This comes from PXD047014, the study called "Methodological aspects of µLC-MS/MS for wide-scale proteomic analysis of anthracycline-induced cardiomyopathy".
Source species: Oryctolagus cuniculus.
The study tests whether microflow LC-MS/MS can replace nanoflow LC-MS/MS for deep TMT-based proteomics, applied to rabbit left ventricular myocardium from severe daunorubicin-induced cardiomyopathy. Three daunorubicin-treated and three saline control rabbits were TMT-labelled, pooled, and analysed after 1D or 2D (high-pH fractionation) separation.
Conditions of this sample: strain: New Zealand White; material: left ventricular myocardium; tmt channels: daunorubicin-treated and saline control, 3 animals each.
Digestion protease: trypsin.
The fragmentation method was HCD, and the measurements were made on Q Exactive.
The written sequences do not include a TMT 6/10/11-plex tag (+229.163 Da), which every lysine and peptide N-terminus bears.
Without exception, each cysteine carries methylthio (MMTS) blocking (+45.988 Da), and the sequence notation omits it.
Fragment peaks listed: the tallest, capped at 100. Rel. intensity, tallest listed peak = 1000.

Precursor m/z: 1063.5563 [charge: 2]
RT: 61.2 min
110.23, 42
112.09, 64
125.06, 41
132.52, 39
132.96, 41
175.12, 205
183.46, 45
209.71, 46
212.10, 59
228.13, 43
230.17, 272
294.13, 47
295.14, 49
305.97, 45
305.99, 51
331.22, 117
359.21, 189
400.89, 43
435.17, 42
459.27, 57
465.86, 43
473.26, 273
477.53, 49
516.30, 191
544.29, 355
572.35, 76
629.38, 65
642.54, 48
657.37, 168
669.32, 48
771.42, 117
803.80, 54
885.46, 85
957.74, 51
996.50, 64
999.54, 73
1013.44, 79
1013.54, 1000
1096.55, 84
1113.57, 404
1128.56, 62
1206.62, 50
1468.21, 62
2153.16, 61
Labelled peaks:
175.12 → y1
459.27 → y4
572.35 → y5
1013.54 → y9
1128.56 → y10
359.21 → b1
473.26 → b2
544.29 → b3
657.37 → b4
771.42 → b5
885.46 → b6
1113.57 → b8
996.50 → y9-17
1096.55 → b8-17
331.22 → a1
516.30 → a3
629.38 → a4
212.10 → internal PN
228.13 → internal LN
669.32 → internal PNTELN
112.09 → R-17 immonium
230.17 → intact tag
Plausible peptides: {"ENALNNLDPNTELNVAR": "99%"}
Modified residues: only the fixed ones; Chemical formula: C86[13C]4H149N26[15N]O32; Calculated mass: 2125.0966 Da; Error: +0.7 ppm; Intensity explained: 78%; Bond coverage: 11 of 16; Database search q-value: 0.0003; Measured neutral mass: 2125.098 Da